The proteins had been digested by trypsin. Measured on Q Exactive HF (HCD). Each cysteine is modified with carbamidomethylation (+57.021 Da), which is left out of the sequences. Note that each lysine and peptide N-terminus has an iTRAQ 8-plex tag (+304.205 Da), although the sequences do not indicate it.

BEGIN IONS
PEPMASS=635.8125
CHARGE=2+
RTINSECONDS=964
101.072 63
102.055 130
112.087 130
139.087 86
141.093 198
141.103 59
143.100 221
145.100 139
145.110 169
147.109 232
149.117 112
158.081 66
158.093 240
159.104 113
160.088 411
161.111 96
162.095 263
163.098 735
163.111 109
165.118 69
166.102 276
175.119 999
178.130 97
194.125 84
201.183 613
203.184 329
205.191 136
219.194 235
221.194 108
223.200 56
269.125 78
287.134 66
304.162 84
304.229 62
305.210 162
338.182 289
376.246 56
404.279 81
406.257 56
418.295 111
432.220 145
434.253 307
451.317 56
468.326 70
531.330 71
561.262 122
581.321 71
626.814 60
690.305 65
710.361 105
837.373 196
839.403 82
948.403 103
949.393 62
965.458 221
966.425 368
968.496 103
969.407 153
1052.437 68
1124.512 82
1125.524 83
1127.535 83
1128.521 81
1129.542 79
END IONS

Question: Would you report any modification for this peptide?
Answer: Modifications to report: none.

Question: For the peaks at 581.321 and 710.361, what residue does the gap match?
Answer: The two peaks differ by 129.040; this matches glutamate (E), residue mass 129.043.

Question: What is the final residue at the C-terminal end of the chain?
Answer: Residue: arginine (R).

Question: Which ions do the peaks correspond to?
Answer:
101.072: immonium Q
102.055: immonium E
112.087: immonium R-NH3
158.093: y1-NH3
175.119: y1
287.134: y2-NH3
304.162: y2
305.210: intact tag
406.257: a1
432.220: y3
434.253: b1
561.262: y4
581.321: b2
626.814: prec-H2O^2
690.305: y5
710.361: b3
837.373: y6
839.403: b4

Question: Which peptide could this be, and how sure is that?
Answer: EFEEQER, probability 99%

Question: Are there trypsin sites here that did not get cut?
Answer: Missed cleavages: none.

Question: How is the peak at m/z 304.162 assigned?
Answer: That peak, m/z 304.162, is y2: the last 2 residues (ER), charge 1+.

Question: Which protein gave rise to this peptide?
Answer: Chromosome partition protein Smc (MAE_33500, B0JM87), residues 403 to 409.